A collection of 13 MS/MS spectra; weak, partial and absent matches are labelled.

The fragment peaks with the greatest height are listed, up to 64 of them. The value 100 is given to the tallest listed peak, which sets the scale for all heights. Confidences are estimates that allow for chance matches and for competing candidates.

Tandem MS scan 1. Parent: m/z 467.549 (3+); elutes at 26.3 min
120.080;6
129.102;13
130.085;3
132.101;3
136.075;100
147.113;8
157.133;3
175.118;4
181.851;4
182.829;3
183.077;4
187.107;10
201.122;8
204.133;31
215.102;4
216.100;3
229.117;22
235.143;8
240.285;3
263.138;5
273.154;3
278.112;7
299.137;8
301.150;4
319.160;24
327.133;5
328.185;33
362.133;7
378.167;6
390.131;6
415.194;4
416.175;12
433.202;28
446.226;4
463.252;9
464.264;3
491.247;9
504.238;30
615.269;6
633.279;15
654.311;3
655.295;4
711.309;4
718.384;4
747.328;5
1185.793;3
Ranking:
1. IDVYYNEANN[+0.9840]GK (confidence 98%)
Intensity explained: 85%
Explained peaks:
129.10 → y1-H2O
130.09 → y1-NH3
136.08 → immonium Y
147.11 → y1
187.11 → y2-NH3
201.12 → a2
204.13 → y2
215.10 → internal DV
229.12 → b2
235.14 → internal VY-CO
263.14 → internal VY
278.11 → internal YN
299.14 → internal YY-CO
301.15 → y3-H2O
319.16 → y3
327.13 → internal YY
328.19 → b3
378.17 → internal DVY
415.19 → y4-H2O
416.18 → y4-NH3
433.20 → y4
463.25 → a4
491.25 → b4
504.24 → y5
615.27 → y6-H2O
633.28 → y6
654.31 → b5
747.33 → y7

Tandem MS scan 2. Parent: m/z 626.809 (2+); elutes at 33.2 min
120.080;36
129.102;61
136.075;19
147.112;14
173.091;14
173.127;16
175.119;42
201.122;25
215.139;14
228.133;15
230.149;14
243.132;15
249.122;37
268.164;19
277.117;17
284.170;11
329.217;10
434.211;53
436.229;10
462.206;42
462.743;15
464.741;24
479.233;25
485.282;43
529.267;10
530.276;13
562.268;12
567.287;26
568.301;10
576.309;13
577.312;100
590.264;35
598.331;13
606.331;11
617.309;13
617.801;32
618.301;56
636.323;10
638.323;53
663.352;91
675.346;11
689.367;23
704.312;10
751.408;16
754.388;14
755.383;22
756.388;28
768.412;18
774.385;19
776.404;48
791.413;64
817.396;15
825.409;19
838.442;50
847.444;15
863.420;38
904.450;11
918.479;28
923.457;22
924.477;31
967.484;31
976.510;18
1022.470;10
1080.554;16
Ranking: no reliable match

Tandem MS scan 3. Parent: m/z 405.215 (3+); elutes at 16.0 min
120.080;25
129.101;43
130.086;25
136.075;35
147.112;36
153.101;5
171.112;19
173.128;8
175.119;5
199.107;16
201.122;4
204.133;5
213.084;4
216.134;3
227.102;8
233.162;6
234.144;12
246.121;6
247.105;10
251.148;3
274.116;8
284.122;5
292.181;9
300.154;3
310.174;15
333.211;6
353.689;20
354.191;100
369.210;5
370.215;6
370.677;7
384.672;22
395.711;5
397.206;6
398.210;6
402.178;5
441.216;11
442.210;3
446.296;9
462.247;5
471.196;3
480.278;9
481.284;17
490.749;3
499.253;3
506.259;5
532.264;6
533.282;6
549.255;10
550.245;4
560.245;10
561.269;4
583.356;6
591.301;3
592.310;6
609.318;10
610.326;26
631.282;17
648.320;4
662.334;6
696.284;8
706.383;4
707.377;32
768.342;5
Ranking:
1. QYQS[-18.0106]AAHLVSK (confidence 80%)
2. something unlisted (confidence 20%)
Explained peaks:
129.10 → y1-H2O
130.09 → y1-NH3
136.08 → immonium Y
147.11 → y1
216.13 → y2-H2O
234.14 → y2
274.12 → b2-H2O
292.18 → y5(2+)
333.21 → y3
384.67 → b7(2+)
402.18 → b3-H2O
441.22 → b8(2+)
446.30 → y4
471.20 → b4-H2O
490.75 → b9(2+)
560.25 → b5
583.36 → y5
631.28 → b6
768.34 → b7

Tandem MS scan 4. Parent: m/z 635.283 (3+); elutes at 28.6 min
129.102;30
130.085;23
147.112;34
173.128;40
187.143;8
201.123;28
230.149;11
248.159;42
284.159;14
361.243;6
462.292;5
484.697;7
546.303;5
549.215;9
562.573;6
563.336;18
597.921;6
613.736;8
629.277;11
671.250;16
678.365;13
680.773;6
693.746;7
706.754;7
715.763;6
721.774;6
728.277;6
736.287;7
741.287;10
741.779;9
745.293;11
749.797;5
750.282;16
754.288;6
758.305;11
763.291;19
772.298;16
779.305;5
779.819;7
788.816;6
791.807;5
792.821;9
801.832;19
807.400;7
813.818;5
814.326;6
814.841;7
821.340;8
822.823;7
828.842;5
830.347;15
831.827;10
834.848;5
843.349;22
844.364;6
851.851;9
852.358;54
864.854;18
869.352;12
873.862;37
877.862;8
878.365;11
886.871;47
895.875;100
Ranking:
1. ISTLEEEQEEDTTITK plus a calcium ion in place of two protons (+37.947 Da), site not determined (confidence 90%)
Explained peaks:
129.10 → y1-H2O
130.09 → y1-NH3
147.11 → y1
173.13 → a2
201.12 → b2
230.15 → y2-H2O
248.16 → y2
284.16 → b3-H2O
361.24 → y3
462.29 → y4
563.34 → y5
629.28 → p-H2O(3+)
678.37 → y6
680.77 → y11(2+)
736.29 → y12-H2O(2+)
745.29 → y12(2+)
792.82 → y13-H2O(2+)
801.83 → y13(2+)
807.40 → y7
843.35 → y14-H2O(2+)
852.36 → y14(2+)
886.87 → y15-H2O(2+)
895.88 → y15(2+)

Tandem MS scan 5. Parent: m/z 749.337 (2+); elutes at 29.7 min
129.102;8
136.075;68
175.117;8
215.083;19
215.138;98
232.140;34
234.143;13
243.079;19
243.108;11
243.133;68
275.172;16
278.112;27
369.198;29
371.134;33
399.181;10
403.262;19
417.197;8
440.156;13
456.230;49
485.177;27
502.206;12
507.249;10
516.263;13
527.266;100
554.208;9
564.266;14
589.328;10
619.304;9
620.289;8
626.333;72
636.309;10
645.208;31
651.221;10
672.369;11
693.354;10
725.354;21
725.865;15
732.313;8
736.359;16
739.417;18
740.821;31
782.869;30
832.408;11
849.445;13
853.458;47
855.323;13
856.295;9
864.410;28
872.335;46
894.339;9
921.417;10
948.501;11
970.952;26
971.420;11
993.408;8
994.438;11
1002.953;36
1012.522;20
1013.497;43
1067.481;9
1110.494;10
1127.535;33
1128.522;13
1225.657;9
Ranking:
1. C[+39.9949]VQNC[+57.0215]NLVASHGR (confidence 75%)
2. something unlisted (confidence 25%)
Explained peaks:
175.12 → y1
215.08 → a2
232.14 → y2
243.08 → b2
243.11 → internal QN
369.20 → y3
371.13 → b3
456.23 → y4
485.18 → b4
502.21 → internal VQNC[+57.0215]
507.25 → y9(2+)
527.27 → y5
564.27 → y10(2+)
626.33 → y6
645.21 → b5
739.42 → y7
740.82 → p-NH3(2+)
853.46 → y8
872.34 → b7
1013.50 → y9
1110.49 → y10-NH3
1127.54 → y10

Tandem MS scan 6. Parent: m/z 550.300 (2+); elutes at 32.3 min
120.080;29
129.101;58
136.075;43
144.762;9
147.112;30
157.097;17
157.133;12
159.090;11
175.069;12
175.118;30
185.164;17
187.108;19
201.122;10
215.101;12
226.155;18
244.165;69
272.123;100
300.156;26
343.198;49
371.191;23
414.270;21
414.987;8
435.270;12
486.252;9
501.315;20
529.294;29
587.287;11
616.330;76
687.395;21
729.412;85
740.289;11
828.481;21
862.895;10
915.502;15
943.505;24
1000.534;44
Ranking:
1. VGDVISN[+0.9840]GLPK (confidence 90%)
Intensity explained: 72%
Explained peaks:
129.10 → a2
147.11 → y1
157.10 → b2
187.11 → internal DV-CO
201.12 → internal IS
215.10 → internal DV
226.16 → y2-H2O
244.17 → y2
272.12 → b3
300.16 → y6-NH3(2+)
343.20 → a4
371.19 → b4
414.27 → y4
529.29 → y5
616.33 → y6
729.41 → y7
828.48 → y8
943.51 → y9
1000.53 → y10

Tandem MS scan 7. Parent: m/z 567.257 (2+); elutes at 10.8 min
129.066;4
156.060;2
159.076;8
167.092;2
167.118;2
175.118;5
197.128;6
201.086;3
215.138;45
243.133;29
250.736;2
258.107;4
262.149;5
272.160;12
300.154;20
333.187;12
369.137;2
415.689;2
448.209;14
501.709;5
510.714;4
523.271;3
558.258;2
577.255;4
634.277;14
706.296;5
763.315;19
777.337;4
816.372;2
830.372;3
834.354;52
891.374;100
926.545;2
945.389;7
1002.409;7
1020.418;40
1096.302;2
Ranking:
1. IEGAEE[+57.0215]DASR (confidence 50%)
2. IEGAE[+57.0215]EDASR (confidence 25%)
3. something unlisted (confidence 25%)
Explained peaks, assuming the first:
129.07 → internal GA
159.08 → internal AS
175.12 → y1
201.09 → internal AE
215.14 → a2
243.13 → b2
258.11 → internal EGA
262.15 → y2
272.16 → a3
300.15 → b3
333.19 → y3
448.21 → y4
501.71 → y9-H2O(2+)
510.71 → y9(2+)
634.28 → y5
763.32 → y6
834.35 → y7
891.37 → y8
1002.41 → y9-H2O
1020.42 → y9

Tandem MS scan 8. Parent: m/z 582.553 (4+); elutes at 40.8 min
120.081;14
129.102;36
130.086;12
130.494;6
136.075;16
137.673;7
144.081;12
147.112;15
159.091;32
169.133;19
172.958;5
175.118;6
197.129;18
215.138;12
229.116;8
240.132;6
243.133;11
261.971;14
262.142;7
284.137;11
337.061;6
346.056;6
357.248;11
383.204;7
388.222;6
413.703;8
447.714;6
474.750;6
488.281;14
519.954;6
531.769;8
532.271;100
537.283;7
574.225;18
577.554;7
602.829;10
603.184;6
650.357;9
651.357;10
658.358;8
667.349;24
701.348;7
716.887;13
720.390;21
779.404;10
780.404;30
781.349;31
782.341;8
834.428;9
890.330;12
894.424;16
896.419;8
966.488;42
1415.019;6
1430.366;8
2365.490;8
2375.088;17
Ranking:
1. LQHASEDLVEIEKNPTLFDK via the M+1 peak (confidence 90%)
Intensity explained: 29%
Explained peaks:
120.08 → immonium F
129.10 → y1-H2O
130.09 → y1-NH3
147.11 → y1
262.14 → y2
447.71 → b8(2+)
537.28 → b5
602.83 → y10(2+)
658.36 → y11-H2O(2+)
667.35 → y11(2+)
716.89 → y12(2+)
720.39 → y6
781.35 → b7
834.43 → y7
894.42 → b8

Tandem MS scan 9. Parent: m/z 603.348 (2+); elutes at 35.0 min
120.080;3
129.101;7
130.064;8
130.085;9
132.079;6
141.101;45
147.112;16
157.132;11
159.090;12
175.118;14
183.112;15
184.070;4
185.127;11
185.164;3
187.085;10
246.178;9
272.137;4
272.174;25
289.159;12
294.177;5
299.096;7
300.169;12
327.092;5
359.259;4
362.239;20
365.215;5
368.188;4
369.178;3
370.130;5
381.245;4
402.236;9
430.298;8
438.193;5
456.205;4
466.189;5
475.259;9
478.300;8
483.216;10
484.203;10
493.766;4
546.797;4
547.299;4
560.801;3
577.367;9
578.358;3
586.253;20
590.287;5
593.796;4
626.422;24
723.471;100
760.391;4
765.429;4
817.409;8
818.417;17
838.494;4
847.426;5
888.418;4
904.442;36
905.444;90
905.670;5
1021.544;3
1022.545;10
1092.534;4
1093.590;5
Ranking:
1. LAS[-18.0106]NDPPVALVK (confidence 85%)
2. something unlisted (confidence 15%)
Intensity explained: 40%
Explained peaks:
129.10 → y1-H2O
130.09 → y1-NH3
147.11 → y1
157.13 → a2
185.13 → b2
246.18 → y2
294.18 → internal PPV
299.10 → internal S[-18.0106]ND
359.26 → y3
362.24 → y7(2+)
365.22 → internal PPVA
368.19 → b4
370.13 → internal AS[-18.0106]ND
381.25 → internal PVAL
430.30 → y4
466.19 → b5-NH3
478.30 → internal PPVAL
483.22 → b5
546.80 → y11(2+)
547.30 → y11(2+) iso1
577.37 → internal PPVALV
626.42 → y6
723.47 → y7
838.49 → y8
847.43 → b9
1021.54 → y10

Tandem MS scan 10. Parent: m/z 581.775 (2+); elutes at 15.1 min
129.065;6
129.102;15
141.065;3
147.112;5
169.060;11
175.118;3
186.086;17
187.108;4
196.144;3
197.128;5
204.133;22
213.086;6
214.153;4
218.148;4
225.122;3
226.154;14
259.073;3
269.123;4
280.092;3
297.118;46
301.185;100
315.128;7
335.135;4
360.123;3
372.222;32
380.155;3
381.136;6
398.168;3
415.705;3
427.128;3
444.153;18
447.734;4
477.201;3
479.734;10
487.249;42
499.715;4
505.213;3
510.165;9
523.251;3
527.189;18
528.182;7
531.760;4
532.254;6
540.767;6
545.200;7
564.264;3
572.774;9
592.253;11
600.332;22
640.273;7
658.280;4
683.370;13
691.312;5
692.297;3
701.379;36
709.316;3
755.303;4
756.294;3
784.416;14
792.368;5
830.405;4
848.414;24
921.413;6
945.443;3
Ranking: no reliable match

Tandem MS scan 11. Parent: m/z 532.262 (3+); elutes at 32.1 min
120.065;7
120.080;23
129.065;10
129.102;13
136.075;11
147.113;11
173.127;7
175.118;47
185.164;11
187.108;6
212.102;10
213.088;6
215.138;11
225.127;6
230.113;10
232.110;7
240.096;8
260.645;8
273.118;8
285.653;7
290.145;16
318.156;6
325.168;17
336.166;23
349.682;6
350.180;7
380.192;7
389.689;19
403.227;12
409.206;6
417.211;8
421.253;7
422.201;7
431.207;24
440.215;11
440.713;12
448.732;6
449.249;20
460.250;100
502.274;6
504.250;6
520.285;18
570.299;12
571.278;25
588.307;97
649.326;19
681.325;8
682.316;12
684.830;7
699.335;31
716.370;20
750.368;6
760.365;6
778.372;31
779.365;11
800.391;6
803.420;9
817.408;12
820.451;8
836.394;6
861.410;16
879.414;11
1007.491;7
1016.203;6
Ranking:
1. PTHLAEETQQGLDR (confidence 90%)
Intensity explained: 76%
Peptide ends: one end was not made by the enzyme
Explained peaks:
175.12 → y1
212.10 → internal TQ-H2O
225.13 → b4(2+)
230.11 → internal TQ
260.65 → b5(2+)
273.12 → y2-NH3
285.65 → y5-H2O(2+)
290.15 → y2
318.16 → b3-H2O
325.17 → b6(2+)
336.17 → b3
349.68 → y6-H2O(2+)
350.18 → y6-NH3(2+)
389.69 → b7(2+)
403.23 → y3
409.21 → y7(2+)
421.25 → a4
431.21 → b8-H2O(2+)
440.22 → b8(2+)
440.71 → b8(2+) iso1
449.25 → b4
460.25 → y4
502.27 → b5-H2O
504.25 → b9(2+)
520.29 → b5
570.30 → y5-H2O
571.28 → y5-NH3
588.31 → y5
649.33 → b6
699.34 → y6-NH3
716.37 → y6
760.37 → b7-H2O
778.37 → b7
800.39 → y7-NH3
817.41 → y7
861.41 → b8-H2O
879.41 → b8
1007.49 → b9

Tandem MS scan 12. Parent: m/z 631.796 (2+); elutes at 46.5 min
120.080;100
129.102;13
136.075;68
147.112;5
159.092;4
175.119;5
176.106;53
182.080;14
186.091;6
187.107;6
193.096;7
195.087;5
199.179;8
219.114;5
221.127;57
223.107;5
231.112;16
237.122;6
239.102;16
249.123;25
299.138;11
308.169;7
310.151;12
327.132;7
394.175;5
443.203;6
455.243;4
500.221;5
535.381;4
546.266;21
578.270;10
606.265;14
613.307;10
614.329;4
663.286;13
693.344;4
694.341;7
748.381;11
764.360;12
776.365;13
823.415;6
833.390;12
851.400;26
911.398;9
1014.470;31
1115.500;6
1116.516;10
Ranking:
1. FTYSAFHGIGY (confidence 99%)
Intensity explained: 63%
Peptide ends: one end was not made by the enzyme
Explained peaks:
120.08 → immonium F
136.08 → immonium Y
182.08 → y1
195.09 → internal HG
219.11 → internal AF
221.13 → a2
231.11 → b2-H2O
239.10 → y2
249.12 → b2
308.17 → internal HGI
394.18 → b3-H2O
443.20 → internal SAFH
546.27 → y5
693.34 → y6
764.36 → y7
833.39 → y8-H2O
851.40 → y8
911.40 → b8
1014.47 → y9
1115.50 → y10

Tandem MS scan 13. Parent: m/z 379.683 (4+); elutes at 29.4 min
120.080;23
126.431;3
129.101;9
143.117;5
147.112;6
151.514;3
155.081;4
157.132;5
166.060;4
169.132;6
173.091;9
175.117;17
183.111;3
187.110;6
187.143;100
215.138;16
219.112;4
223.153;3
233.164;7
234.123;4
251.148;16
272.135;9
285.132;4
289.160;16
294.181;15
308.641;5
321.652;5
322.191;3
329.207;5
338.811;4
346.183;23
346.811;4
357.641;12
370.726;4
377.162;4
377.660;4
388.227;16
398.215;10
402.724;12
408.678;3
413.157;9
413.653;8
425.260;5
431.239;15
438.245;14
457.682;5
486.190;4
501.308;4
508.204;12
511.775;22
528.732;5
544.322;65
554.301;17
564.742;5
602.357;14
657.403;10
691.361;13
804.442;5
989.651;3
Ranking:
1. AEVKFEGDTLVNR with a calcium ion in place of two protons (+37.947 Da) (unlocalised) (confidence 40%)
2. something unlisted (confidence 60%)
Explained peaks:
120.08 → immonium F
175.12 → y1
272.14 → y2-NH3
289.16 → y2
388.23 → y3
457.68 → b8(2+)
501.31 → y4
508.20 → b9(2+)
564.74 → b10(2+)
602.36 → y5

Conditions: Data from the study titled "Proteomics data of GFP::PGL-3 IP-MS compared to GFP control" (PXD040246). The sample was sourced from Caenorhabditis elegans. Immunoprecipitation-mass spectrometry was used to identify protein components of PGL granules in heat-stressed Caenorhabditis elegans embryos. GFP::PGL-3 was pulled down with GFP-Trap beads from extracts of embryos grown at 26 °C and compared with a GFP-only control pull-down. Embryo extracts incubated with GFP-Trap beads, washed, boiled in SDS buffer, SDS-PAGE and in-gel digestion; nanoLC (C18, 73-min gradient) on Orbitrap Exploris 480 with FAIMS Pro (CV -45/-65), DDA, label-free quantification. The sample: material: embryos; treatment: heat stress (26 °C); extract: GFP-Trap immunoprecipitation. Digested with trypsin. Instrument: Orbitrap Exploris 480; fragmentation: HCD.